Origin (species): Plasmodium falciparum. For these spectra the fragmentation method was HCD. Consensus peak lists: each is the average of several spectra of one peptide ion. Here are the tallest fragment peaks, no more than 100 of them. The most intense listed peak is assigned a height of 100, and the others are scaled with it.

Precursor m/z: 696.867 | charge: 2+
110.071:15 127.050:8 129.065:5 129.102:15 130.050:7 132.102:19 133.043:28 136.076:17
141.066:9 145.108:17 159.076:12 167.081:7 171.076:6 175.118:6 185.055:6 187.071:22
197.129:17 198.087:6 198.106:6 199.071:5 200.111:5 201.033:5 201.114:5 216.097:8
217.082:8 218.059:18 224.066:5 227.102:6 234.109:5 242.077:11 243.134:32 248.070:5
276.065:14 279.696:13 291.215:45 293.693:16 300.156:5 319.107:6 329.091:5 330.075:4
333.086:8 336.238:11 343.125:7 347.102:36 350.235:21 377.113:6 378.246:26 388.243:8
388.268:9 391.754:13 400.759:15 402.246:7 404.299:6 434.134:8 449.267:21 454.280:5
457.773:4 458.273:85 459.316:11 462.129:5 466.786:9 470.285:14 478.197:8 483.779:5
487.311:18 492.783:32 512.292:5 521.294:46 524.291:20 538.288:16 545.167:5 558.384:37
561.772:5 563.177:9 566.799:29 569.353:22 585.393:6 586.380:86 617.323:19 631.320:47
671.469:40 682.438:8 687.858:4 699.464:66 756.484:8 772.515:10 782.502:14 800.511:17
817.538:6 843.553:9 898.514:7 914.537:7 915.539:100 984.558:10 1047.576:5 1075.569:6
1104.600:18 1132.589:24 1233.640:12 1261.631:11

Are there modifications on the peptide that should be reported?
Yes - an iTRAQ 4-plex tag on the N-terminus and carbamidomethylation on C8.

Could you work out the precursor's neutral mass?
1391.719 Da; that is (m/z − 1.00728) times 2.

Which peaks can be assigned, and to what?
132.102 is y1, 133.043 is immonium C(cam), 145.108 is intact tag, 159.076 is internal GE-28, 187.071 is internal GE, 199.071 is internal TD-18, 217.082 is internal TD, 218.059 is internal C[+57.0215]G, 243.134 is y2-18, 248.070 is internal DC[+57.0215]-28, 276.065 is internal DC[+57.0215], 300.156 is y3-18, 329.091 is internal C[+57.0215]GE-18, 333.086 is internal DC[+57.0215]G, 347.102 is internal C[+57.0215]GE, 350.235 is b5^2+, 377.113 is internal TDC[+57.0215], 388.243 is b2, 391.754 is b6-18^2+, 400.759 is b6^2+, 434.134 is internal TDC[+57.0215]G, 449.267 is b7-18^2+, 458.273 is b7^2+, 459.316 is a3, 462.129 is internal DC[+57.0215]GE, 470.285 is b3-17, 478.197 is y4, 487.311 is b3, 538.288 is b8^2+, 558.384 is a4, 566.799 is b9^2+, 569.353 is b4-17, 586.380 is b4, 631.320 is b10^2+, 671.469 is a5, 682.438 is b5-17, 687.858 is precursor-18^2+, 699.464 is b5, 772.515 is a6, 782.502 is b6-18, 800.511 is b6, 898.514 is b7-17, 915.539 is b7, 1047.576 is a8, 1075.569 is b8, 1104.600 is a9, 1132.589 is b9, 1233.640 is a10, 1261.631 is b10

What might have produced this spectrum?
[+144.1021]-RSVVITDC[+57.0215]GEL
Confidence in the match: secure, 99%

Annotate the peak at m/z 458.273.
m/z 458.273: b7^2+, the first 7 residues (RSVVITD), charge 2+.

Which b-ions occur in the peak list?
b2, b3, b4, b5, b6, b7, b8, b9 and b10.